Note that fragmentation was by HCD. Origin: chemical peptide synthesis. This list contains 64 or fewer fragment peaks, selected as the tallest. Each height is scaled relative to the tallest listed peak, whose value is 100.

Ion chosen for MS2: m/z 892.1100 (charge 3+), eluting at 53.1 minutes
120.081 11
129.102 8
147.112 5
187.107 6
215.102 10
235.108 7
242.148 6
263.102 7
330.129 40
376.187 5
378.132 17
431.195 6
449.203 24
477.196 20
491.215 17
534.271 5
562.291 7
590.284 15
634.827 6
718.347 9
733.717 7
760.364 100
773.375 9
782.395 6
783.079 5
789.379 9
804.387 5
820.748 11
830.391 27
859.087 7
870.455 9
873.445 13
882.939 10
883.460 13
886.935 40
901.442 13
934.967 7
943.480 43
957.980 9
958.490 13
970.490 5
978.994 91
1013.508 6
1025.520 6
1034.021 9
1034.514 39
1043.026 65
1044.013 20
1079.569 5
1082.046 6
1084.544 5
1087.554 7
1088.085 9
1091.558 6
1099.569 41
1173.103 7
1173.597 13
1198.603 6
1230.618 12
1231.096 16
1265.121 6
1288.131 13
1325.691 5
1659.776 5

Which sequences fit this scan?
* VDDFLQALINYDKEHIPENC[Carbamidomethyl]LK (confidence 0.99)

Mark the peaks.
147.112 = y1, 534.271 = y4, 760.364 = y6, 873.445 = y7, 773.375 = y12²⁺, 1659.776 = y13, 830.391 = y13²⁺, 886.935 = y14²⁺, 943.480 = y15²⁺, 978.994 = y16²⁺, 1043.026 = y17²⁺, 1099.569 = y18²⁺, 1173.103 = y19²⁺, 1230.618 = y20²⁺, 820.748 = y20³⁺, 1288.131 = y21²⁺, 859.087 = y21³⁺, 215.102 = b2, 330.129 = b3, 477.196 = b4, 590.284 = b5, 718.347 = b6, 789.379 = b7, 901.442 = b15²⁺, 957.980 = b16²⁺, 129.102 = y1-H2O, 934.967 = y15-NH3²⁺, 970.490 = y16-NH3²⁺, 1034.021 = y17-H2O²⁺, 1034.514 = y17-NH3²⁺, 187.107 = a2, 449.203 = a4, 562.291 = a5, 235.108 = int(DF-CO), 242.148 = int(LQ), 263.102 = int(DF), 376.187 = int(DFL), 378.132 = int(DDF), 491.215 = int(DDFL), 120.081 = immonium F, 1173.597 = y19²⁺ 13C